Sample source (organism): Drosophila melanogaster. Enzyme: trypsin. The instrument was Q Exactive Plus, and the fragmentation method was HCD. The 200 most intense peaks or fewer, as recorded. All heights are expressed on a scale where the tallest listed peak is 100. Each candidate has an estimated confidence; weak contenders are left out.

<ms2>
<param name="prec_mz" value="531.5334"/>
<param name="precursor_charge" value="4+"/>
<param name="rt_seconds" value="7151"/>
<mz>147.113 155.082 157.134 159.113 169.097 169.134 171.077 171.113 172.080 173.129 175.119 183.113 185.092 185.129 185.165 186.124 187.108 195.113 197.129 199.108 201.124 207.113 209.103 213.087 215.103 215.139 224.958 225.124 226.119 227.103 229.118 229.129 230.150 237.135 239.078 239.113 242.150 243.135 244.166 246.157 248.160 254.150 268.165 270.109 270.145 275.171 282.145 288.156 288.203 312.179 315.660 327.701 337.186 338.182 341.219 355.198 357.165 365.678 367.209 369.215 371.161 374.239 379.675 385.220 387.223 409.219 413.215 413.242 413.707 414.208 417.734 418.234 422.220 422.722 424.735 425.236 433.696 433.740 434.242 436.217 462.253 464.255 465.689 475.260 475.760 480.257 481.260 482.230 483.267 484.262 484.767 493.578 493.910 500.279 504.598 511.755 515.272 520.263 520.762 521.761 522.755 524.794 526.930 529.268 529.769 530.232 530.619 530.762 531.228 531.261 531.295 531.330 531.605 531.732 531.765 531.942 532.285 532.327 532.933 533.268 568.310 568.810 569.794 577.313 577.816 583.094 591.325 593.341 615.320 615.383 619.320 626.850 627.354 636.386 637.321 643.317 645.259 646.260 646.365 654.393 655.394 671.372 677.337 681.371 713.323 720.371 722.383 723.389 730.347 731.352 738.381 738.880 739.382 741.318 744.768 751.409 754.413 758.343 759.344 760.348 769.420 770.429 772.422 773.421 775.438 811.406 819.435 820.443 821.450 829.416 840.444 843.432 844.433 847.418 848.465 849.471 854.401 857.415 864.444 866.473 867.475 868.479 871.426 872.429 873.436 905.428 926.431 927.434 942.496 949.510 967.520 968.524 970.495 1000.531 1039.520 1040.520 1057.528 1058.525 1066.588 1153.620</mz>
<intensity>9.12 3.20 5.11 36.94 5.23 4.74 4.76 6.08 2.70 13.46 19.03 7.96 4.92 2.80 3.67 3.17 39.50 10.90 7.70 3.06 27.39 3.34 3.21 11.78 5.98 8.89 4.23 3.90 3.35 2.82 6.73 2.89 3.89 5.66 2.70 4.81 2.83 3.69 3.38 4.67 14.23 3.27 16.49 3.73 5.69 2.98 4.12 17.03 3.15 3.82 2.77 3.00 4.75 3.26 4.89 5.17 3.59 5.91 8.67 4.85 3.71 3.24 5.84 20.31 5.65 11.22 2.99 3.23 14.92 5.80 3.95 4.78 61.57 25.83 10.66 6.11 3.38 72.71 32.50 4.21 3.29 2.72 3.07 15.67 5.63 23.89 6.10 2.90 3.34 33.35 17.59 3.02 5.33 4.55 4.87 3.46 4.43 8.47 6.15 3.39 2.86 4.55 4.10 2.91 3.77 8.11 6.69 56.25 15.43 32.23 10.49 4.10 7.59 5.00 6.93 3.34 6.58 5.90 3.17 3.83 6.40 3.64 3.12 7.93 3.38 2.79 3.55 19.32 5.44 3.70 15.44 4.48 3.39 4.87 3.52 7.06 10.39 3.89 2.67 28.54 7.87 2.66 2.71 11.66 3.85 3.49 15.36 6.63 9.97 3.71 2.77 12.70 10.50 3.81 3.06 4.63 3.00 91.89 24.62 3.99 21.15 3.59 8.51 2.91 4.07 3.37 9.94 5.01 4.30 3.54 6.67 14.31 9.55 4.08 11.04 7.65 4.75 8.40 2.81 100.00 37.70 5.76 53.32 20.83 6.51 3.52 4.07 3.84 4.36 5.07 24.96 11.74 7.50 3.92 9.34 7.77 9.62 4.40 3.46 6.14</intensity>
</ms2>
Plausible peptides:
  LDDRSNGIVSVTPDGLVHTK, probability 99%
Modifications: none; Calculated monoisotopic mass: 2122.1018 Da; Mass error: +1.2 ppm; Explained intensity: 58%; Cleavages seen: 12 of 19; Protein: Nuclear pore membrane glycoprotein 210 (Gp210, A1Z6H7); Position in protein: 1300-1319; Taxon: Drosophila melanogaster; Measured neutral mass: 2122.104 Da; Residues the ladder does not order: L1-D2, D3-G7, G15-V17
Assigned peaks:
147.11: y1
159.11: int. VS-CO
169.10: int. VS-H2O
171.11: int. GI
185.09: int. PD-CO
187.11: int. VS
199.11: int. TP
201.12: a2
213.09: int. PD
229.12: b2
230.15: y2-H2O
237.14: int. VH
239.11: int. HT
248.16: y2
270.11: int. PDG
270.15: int. SVT-H2O
288.16: int. SVT
327.70: y6(2+)
338.18: int. VHT
367.21: y3-H2O
371.16: b7-NH3(2+)
379.68: b7(2+)
385.22: y3
387.22: int. VSVT
418.23: y12(3+)
424.74: y8-H2O(2+)
425.24: y8-H2O(2+) 13C
433.74: y8(2+)
434.24: y8(2+) 13C
436.22: b8(2+)
475.26: y9-H2O(2+)
475.76: y9-H2O(2+) 13C
484.26: y9(2+)
484.77: y9(2+) 13C
520.26: b10-H2O(2+)
520.76: b10-H2O(2+) 13C
524.79: y10-H2O(2+)
529.27: b10(2+)
529.77: b10(2+) 13C
568.31: y11-H2O(2+)
568.81: y11-H2O(2+) 13C
569.79: b11-H2O(2+)
577.31: y11(2+)
577.82: y11(2+) 13C
619.32: int. PDGLVH
626.85: y12(2+)
627.35: y12(2+) 13C
636.39: y6-H2O
654.39: y6
655.39: y6 13C
730.35: a7
731.35: a7 13C
741.32: b7-NH3
751.41: y7-H2O
758.34: b7
759.34: b7 13C
760.35: b7 13C2
769.42: y7
770.43: y7 13C
811.41: b16-H2O(2+)
843.43: a8
844.43: a8 13C
848.47: y8-H2O
849.47: y8-H2O 13C
854.40: b8-NH3
866.47: y8
867.48: y8 13C
868.48: y8 13C2
871.43: b8
872.43: b8 13C
873.44: b8 13C2
942.50: a9
949.51: y9-H2O
967.52: y9
968.52: y9 13C
970.50: b9
1039.52: b10-H2O
1040.52: b10-H2O 13C
1057.53: b10
1058.53: b10 13C
1066.59: y10
1153.62: y11